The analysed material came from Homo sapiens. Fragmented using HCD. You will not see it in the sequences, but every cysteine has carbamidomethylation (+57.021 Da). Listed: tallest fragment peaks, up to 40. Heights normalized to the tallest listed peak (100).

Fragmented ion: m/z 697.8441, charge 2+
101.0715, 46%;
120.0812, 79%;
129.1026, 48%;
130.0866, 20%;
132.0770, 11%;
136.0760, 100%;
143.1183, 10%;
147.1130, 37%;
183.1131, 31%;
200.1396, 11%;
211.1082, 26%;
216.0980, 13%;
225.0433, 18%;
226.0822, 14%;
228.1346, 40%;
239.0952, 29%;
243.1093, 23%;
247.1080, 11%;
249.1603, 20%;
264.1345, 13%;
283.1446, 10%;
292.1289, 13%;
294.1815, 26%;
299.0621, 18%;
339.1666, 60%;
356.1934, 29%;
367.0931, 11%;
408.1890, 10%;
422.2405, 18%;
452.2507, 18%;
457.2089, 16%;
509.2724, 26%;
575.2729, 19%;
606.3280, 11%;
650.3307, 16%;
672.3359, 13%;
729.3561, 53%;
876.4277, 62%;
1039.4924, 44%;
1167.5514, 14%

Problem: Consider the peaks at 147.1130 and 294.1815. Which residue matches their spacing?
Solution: The peaks are 147.0685 apart, matching phenylalanine (F) with residue mass 147.0684.

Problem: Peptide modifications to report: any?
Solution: No, there is none to report.

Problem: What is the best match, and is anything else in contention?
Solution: LNQYFGYSGAFK
Confidence: confident
Competing matches: none in contention

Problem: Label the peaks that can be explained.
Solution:
147.1130,y1
294.1815,y2
422.2405,y4
509.2724,y5
672.3359,y6
729.3561,y7
876.4277,y8
1039.4924,y9
1167.5514,y10
228.1346,b2
356.1934,b3
129.1026,y1-H2O
130.0866,y1-NH3
575.2729,y10-H2O 2+
211.1082,b2-NH3
339.1666,b3-NH3
200.1396,a2
216.0980,SGA internal
243.1093,NQ internal
264.1345,QY-CO internal
292.1289,QY internal
101.0715,Imm-Q
120.0812,Imm-F
136.0760,Imm-Y

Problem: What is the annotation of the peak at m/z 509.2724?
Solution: m/z: 509.2724 | Ion: y5 | Description: the last 5 residues (SGAFK), charge 1+

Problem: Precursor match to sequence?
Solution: With a calculated m/z of 697.8406, the error comes to +5.0 ppm.